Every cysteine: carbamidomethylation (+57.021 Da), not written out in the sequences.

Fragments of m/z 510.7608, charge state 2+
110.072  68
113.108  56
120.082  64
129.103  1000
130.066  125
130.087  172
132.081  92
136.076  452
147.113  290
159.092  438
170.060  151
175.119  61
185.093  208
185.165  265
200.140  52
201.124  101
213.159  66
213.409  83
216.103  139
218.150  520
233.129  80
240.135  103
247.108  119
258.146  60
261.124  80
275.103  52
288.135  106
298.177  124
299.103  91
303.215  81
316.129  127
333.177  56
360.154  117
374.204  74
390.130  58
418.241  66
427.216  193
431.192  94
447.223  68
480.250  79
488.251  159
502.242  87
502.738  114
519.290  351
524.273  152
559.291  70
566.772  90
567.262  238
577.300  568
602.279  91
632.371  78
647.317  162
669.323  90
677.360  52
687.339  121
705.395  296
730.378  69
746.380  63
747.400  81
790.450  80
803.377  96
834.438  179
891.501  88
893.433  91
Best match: WEKPFDAK
Conf.: near certain
Modifications: none
Molecular formula: C49H69N11O13
Monoisotopic mass: 1019.5076 Da
Share of listed intensity explained: 47%
Protein match: Alpha-1-antitrypsin precursor (serpina1, Q5SPJ4)
Residues: 230-237
Species: Danio rerio
Precursor neutral mass: 1019.507 Da
Order taken from the database: none
Peak annotations: imm F (120.082), y1-H2O (129.103), y1-NH3 (130.087), y1 (147.113), imm W (159.092), y2-H2O (200.140), y2-NH3 (201.124), y2 (218.150), a2 (288.135), b2 (316.129), y3 (333.177), int. PFD (360.154), int. PFDA (431.192), y4 (480.250), int. KPFD (488.251), y5-H2O (559.291), y5 (577.300), y6 (705.395), b6 (803.377), y7 (834.438)
Probable co-eluting peptide: KTIASVWSK/2 at m/z 510.30, with y4 (519.290), y6 (677.360), y7 (790.450), y8 (891.501)

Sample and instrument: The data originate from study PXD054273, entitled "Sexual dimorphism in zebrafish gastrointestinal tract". organism=Danio rerio. Sample details: material: gastrointestinal tract. The enzyme used for digestion was trypsin. Peptides were fragmented with HCD and the spectra were recorded on Q Exactive HF.